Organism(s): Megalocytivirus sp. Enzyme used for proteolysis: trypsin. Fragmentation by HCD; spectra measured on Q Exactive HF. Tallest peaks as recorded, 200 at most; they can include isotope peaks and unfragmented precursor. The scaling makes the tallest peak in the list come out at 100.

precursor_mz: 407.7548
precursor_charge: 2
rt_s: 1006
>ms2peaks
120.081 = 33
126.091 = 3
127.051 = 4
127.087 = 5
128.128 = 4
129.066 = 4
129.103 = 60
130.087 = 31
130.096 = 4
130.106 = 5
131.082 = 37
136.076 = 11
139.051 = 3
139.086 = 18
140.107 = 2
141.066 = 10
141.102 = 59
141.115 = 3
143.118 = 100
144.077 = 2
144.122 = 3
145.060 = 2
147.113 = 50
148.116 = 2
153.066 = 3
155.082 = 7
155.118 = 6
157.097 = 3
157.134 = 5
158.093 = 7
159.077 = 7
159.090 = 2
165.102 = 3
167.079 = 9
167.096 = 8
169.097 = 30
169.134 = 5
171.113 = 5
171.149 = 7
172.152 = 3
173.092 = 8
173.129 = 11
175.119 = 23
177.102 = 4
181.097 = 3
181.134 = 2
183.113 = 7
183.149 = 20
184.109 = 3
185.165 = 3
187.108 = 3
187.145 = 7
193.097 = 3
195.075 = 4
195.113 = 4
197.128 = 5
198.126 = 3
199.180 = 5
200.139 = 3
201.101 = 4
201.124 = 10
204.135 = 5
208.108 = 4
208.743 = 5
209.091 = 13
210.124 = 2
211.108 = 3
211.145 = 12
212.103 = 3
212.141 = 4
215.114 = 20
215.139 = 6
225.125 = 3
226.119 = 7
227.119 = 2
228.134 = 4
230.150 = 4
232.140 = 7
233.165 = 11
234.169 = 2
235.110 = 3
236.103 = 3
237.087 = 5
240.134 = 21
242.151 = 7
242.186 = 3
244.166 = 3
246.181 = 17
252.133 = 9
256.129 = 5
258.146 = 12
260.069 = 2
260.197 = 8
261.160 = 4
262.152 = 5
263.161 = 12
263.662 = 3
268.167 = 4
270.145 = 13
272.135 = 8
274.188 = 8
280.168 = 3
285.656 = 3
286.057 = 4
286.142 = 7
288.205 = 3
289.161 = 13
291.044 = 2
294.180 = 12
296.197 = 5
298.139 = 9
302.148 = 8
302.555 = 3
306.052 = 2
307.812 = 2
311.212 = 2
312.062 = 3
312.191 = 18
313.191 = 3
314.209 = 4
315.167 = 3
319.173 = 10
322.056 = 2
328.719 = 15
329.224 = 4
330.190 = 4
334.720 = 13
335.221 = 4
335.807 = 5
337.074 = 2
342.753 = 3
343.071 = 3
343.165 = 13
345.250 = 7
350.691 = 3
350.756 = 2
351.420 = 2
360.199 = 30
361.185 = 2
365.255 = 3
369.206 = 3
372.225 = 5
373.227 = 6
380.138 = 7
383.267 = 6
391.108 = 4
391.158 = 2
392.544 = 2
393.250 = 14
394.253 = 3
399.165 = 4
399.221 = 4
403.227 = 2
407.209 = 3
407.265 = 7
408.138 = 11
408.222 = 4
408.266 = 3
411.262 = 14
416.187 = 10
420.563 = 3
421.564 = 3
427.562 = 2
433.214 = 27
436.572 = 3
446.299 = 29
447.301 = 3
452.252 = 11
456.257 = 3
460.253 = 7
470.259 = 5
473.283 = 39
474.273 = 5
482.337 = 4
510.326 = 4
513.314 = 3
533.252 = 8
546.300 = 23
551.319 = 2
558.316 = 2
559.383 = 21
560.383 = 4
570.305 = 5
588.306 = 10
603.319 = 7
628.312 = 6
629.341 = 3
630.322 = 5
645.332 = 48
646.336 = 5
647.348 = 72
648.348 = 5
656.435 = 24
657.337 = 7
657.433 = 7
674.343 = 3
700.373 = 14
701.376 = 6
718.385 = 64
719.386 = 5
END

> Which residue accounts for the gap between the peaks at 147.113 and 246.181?
The observed gap, 99.068, agrees with the residue mass of valine (V), 99.068.

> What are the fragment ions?
129.103 is y1-18, 130.087 is y1-17, 130.106 is y1-18 13C, 131.082 is a1, 147.113 is y1, 148.116 is y1 13C, 159.077 is b1, 215.139 is y4-17^2, 228.134 is a2, 246.181 is y2, 256.129 is b2, 328.719 is y6^2, 329.224 is y6^2 13C, 345.250 is y3, 446.299 is y4, 447.301 is y4 13C, 452.252 is b4-18, 470.259 is b4, 551.319 is b5-18, 559.383 is y5, 560.383 is y5 13C, 656.435 is y6, 657.433 is y6 13C

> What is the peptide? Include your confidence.
[Carbamidomethyl]-TPITVVK
Confidence: 85%
Could also be: something unlisted - 15%

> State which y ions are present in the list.
y1, y2, y3, y4, y5 and y6.